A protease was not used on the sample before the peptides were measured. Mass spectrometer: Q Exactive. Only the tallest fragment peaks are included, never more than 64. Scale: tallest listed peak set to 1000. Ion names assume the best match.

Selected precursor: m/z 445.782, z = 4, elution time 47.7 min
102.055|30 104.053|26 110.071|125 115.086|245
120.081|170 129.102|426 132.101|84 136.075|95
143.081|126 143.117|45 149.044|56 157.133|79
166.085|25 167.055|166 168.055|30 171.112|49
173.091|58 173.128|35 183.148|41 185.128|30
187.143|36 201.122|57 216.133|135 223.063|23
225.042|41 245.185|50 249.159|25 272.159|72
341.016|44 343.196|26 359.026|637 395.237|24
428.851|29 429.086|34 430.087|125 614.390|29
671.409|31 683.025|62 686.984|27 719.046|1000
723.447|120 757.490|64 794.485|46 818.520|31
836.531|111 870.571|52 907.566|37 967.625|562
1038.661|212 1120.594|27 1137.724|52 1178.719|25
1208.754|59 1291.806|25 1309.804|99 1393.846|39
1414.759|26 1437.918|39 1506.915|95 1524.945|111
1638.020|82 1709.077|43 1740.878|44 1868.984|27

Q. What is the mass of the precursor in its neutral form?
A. 1779.099 Da; that is (m/z − 1.00728) times 4.

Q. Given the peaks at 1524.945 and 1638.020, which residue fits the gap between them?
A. It works out to 113.075, which fits leucine or isoleucine (L/I) (residue mass 113.084).

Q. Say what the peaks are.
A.
- y8, 967.63
- a2, 115.09
- y9, 1038.66
- b2, 143.08
- internal-PIERVK, 723.45
- y14, 1524.95
- y12, 1309.80
- y14-H2O, 1506.92
- y1, 132.10
- y15, 1638.02
- internal-AIS, 272.16
- y6, 757.49
- y11, 1208.75
- y10, 1137.72
- y7, 870.57
- y2, 245.19
- y16, 1709.08
- y13, 1437.92
- y3^2, 187.14
- imm E, 102.06
- b4, 343.20
- y12-H2O, 1291.81

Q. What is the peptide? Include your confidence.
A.
#1 AAISKTAVAPIERVKLL, probability 99%

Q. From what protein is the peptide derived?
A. ADP/ATP translocase 2 (Slc25a5, P51881), residues 19 to 35.

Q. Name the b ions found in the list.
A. b2 and b4.

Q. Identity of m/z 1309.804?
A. m/z 1309.804, ion y12, the last 12 residues (TAVAPIERVKLL), charge 1+.